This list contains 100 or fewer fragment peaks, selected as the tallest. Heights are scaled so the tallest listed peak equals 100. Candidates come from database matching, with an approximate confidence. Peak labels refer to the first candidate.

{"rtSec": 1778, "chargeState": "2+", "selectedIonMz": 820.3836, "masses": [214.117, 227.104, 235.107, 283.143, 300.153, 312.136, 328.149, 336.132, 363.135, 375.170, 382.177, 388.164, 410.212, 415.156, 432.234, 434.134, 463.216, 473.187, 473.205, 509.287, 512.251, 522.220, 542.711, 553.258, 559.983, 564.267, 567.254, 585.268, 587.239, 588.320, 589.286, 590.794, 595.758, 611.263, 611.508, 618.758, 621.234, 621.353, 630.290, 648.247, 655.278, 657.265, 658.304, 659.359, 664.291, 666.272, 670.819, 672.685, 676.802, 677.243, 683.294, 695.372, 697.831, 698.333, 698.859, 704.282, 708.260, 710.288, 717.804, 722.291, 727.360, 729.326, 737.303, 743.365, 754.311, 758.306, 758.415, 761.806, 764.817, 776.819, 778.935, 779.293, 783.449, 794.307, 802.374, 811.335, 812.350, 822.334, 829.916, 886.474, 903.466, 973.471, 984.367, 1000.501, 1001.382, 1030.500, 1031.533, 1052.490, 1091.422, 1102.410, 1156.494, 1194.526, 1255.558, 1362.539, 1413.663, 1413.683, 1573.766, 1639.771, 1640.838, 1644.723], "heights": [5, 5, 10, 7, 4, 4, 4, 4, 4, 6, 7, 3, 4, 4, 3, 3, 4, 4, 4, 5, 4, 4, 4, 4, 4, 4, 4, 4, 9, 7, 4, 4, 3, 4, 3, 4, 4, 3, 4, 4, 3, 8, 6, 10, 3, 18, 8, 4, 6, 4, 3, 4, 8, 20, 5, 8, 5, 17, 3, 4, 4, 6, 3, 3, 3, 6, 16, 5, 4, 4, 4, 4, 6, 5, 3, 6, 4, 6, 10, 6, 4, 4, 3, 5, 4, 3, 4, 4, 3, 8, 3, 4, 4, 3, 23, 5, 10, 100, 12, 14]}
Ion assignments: 588.32 -> y6; 659.36 -> y7; 758.42 -> y8; 886.47 -> y10; 589.29 -> y13^2; 670.82 -> y14^2; 727.36 -> y15^2; 300.15 -> b3; 463.22 -> b4; 754.31 -> b7; 811.34 -> b8; 1052.49 -> b11; 1639.77 -> parent
Ranked matches:
#1 ADLYM[Oxidation]GSGAVAGVEAGR [90%]
Precursor error: -8.9 ppm
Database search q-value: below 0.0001
Source protein: peptidoglycan lytic exotransglycosylase (CCNA_03856, A0A0H3CDC9)
Taxon: Caulobacter vibrioides
Precursor neutral mass: 1638.753 Da
Order taken from the database: A1-D2, M5-S7, G12-R17

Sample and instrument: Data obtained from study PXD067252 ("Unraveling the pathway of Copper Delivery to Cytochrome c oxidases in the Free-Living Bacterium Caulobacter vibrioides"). The sample is from Caulobacter vibrioides NA1000. Sample conditions: strain: NA1000; material: whole cells. Cleaved with trypsin. MS used: timsTOF Pro.